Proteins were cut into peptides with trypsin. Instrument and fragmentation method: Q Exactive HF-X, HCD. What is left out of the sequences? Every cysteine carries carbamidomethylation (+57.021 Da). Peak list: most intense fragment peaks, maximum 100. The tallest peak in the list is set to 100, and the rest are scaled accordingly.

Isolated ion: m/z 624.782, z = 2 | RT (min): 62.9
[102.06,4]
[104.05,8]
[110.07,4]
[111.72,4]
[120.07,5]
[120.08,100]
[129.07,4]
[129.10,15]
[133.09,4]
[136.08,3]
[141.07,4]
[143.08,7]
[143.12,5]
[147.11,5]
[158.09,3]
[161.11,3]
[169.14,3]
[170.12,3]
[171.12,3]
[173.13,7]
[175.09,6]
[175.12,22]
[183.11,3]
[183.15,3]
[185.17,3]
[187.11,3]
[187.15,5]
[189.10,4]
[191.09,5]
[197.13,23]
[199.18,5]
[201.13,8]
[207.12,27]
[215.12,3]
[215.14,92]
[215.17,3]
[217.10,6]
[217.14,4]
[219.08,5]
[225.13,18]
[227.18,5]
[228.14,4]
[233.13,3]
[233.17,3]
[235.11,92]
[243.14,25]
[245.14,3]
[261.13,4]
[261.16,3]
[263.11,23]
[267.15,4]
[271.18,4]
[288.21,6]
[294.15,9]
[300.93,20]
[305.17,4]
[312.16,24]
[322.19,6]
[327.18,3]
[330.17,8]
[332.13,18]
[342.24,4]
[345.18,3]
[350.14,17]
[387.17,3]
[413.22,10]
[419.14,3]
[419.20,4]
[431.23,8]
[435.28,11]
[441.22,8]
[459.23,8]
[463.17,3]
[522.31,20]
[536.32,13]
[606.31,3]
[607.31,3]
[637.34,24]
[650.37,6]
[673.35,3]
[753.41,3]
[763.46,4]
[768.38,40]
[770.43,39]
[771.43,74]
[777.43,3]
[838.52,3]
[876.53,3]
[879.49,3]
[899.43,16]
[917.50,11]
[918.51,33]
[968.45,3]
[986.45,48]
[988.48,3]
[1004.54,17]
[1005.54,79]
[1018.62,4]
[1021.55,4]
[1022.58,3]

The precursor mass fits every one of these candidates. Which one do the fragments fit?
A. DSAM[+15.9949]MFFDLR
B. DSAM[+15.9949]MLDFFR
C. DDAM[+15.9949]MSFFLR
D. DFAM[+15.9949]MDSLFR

Option D, DFAM[+15.9949]MDSLFR. The b and y ion matches total 2 for A, 2 for B, 3 for C and 8 for D.

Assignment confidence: very high
Ion assignments:
* 104.05 = imm(M)
* 120.08 = imm(F)
* 158.09 = y1-NH3+
* 175.12 = y1+
* 235.11 = a2+
* 263.11 = b2+
* 305.17 = y2-NH3+
* 322.19 = y2+
* 435.28 = y3+
* 463.17 = b4-H2O+
* 522.31 = y4+
* 637.34 = y5+
* 768.38 = y6+
* 968.45 = y8-H2O+
* 986.45 = y8+